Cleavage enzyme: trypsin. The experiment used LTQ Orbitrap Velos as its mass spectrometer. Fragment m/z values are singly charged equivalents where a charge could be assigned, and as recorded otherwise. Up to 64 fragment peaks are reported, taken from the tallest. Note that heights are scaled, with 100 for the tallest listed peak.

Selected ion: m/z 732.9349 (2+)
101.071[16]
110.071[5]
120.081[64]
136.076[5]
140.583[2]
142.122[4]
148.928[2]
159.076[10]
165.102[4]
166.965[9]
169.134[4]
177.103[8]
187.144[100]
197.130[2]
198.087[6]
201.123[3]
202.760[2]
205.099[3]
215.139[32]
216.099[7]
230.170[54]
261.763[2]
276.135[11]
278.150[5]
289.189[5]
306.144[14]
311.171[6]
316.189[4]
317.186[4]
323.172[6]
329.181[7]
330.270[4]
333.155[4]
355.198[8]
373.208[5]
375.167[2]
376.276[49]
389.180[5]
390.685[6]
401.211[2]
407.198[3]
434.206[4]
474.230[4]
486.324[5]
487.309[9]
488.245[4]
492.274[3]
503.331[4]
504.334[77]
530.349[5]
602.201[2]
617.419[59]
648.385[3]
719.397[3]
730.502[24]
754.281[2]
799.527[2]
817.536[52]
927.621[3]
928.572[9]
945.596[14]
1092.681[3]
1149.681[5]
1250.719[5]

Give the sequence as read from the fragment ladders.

The precursor at m/z 732.9349, charge 2+, has a neutral mass of 1463.855 Da.

y series, C-terminal residue first, counted from water plus a proton (19.018):
y1 376.276: +357.258 = K(+229.16)
y2 504.334: +128.058 = Q
y3 617.419: +113.085 = L/I
y4 730.502: +113.083 = L/I
y5 817.536: +87.034 = S
y6 945.596: +128.060 = Q
y8 1149.681: +204.085 = a mass that would fit F + G
Delta mass, final y ion to intact peptide (MH+): 315.18 = a gap that this step does not resolve

b series | from N-terminus | start H+ (1.007):
b2 215.139: +214.132 = a mass that would fit L/I + T
b3 316.189: +101.050 = T
b4 373.208: +57.019 = G

The complement of y 945.596 lies 147.07 from b 373.208: F

Sequence with mass gaps: [gap 214.132]TGFQSLLQK(tmt). Any L could be I.

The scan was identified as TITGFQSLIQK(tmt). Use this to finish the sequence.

214.132: TI, 214.132 by calculation
The whole peptide comes to 1463.855 Da, against 1463.855 measured.

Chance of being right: 0.99
Explained peaks:
m/z 376.276: y1+
m/z 504.334: y2+
m/z 617.419: y3+
m/z 730.502: y4+
m/z 817.536: y5+
m/z 945.596: y6+
m/z 1149.681: y8+
m/z 215.139: b2+
m/z 316.189: b3+
m/z 373.208: b4+
m/z 486.324: y2-H2O+
m/z 487.309: y2-NH3+
m/z 799.527: y5-H2O+
m/z 928.572: y6-NH3+
m/z 197.130: b2-H2O+
m/z 355.198: b4-H2O+
m/z 187.144: a2+
m/z 159.076: TG internal
m/z 177.103: GF-CO internal
m/z 198.087: QS-H2O internal
m/z 201.123: SL internal
m/z 205.099: GF internal
m/z 216.099: QS internal
m/z 276.135: FQ internal
m/z 306.144: TGF internal
m/z 311.171: QSL-H2O internal
m/z 329.181: QSL internal
m/z 333.155: GFQ internal
m/z 434.206: TGFQ internal
m/z 101.071: imm. Q
m/z 120.081: imm. F
m/z 230.170: tag ion